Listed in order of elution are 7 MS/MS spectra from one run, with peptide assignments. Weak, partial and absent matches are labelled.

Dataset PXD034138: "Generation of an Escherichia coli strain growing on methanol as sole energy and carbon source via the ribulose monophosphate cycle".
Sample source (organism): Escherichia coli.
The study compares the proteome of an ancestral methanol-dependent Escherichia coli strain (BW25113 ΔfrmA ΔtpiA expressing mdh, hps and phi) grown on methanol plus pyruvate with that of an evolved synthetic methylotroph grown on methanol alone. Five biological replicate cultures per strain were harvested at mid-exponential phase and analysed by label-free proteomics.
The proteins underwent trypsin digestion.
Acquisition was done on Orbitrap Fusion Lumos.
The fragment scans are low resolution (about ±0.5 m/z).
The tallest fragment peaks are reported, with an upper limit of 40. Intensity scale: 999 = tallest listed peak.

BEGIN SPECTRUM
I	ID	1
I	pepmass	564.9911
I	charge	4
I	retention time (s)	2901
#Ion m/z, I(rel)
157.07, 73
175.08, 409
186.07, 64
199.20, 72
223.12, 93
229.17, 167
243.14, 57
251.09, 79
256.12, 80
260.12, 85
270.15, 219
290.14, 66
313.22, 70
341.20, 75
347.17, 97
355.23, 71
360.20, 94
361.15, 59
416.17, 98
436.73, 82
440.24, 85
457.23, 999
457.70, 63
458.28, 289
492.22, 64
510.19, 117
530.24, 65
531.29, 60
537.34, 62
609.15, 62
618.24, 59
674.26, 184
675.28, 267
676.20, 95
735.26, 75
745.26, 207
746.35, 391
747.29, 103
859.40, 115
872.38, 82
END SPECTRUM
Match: no confident match

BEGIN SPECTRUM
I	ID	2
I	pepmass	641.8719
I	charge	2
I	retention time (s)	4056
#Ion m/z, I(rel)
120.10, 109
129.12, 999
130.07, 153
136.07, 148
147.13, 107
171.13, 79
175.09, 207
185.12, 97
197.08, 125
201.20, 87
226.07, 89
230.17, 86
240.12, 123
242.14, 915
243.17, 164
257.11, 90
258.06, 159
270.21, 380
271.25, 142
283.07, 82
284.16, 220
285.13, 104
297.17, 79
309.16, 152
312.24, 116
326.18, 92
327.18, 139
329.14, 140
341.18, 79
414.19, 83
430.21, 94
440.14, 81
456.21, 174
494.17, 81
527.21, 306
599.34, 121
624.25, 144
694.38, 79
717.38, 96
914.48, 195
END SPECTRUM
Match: unknown

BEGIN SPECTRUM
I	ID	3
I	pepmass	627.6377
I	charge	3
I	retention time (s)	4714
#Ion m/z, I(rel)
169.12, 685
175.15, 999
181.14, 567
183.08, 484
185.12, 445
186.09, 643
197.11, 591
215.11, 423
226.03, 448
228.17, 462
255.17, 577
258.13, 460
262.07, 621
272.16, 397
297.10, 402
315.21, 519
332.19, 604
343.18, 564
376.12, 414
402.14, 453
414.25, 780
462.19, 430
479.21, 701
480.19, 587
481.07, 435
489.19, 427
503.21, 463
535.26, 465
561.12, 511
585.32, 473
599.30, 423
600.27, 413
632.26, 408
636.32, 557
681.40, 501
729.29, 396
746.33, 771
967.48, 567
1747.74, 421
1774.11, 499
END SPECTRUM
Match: SKVDMANPASC(+57.02)QLFGQK (confidence 95%)
Peak identities: [(315.21, "b3"), (332.19, "y3"), (479.21, "y4"), (561.12, "b5"), (632.26, "b6"), (636.32, "b12-H2O²⁺"), (729.29, "b7-NH3"), (746.33, "b7"), (967.48, "y8")]

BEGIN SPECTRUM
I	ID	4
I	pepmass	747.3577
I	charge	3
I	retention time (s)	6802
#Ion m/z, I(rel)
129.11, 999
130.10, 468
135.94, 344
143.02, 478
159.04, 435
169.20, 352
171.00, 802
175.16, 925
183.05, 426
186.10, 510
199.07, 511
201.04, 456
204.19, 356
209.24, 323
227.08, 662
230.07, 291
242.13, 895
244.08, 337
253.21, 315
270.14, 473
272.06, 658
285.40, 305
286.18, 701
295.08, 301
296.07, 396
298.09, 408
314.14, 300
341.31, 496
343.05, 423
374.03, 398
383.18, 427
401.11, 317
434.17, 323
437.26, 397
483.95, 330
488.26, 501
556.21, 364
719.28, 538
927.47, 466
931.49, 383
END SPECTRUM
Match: none found

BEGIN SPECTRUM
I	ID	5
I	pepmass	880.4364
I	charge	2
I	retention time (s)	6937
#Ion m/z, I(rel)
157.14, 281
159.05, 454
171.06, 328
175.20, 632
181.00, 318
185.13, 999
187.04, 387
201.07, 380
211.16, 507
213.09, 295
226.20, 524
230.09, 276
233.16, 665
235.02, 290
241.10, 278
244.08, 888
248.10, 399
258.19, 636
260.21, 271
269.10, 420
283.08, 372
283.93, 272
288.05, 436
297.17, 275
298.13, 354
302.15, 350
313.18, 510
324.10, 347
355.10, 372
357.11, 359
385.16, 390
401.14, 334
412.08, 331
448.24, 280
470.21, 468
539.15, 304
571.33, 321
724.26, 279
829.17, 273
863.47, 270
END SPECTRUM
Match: no peptide assigned

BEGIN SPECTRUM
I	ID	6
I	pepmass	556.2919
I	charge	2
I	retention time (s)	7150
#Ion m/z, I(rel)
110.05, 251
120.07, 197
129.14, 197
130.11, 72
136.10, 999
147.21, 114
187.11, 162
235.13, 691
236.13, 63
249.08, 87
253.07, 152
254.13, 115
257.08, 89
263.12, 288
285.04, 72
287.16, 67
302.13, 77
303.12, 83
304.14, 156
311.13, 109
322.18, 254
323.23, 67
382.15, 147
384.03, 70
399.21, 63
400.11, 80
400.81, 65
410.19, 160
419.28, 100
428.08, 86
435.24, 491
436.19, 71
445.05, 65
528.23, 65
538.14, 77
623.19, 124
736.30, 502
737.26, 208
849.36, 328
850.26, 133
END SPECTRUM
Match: VYLGEDFRL (confidence 35%)
Peak identities: [(120.07, "immonium F"), (136.10, "immonium Y"), (235.13, "a2"), (263.12, "b2"), (435.24, "y3"), (436.19, "y3 isotope"), (736.30, "y6"), (737.26, "y6 isotope"), (849.36, "y7"), (850.26, "y7 isotope")]

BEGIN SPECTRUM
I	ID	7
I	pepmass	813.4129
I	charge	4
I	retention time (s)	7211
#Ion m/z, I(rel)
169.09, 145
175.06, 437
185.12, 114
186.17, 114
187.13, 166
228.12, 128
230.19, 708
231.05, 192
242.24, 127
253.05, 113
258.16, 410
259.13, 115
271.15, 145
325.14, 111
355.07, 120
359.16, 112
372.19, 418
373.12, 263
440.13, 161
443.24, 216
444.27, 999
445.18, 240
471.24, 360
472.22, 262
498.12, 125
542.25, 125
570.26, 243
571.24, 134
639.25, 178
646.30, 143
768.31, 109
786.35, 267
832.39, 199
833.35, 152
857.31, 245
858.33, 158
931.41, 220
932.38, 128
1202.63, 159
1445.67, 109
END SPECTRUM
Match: unknown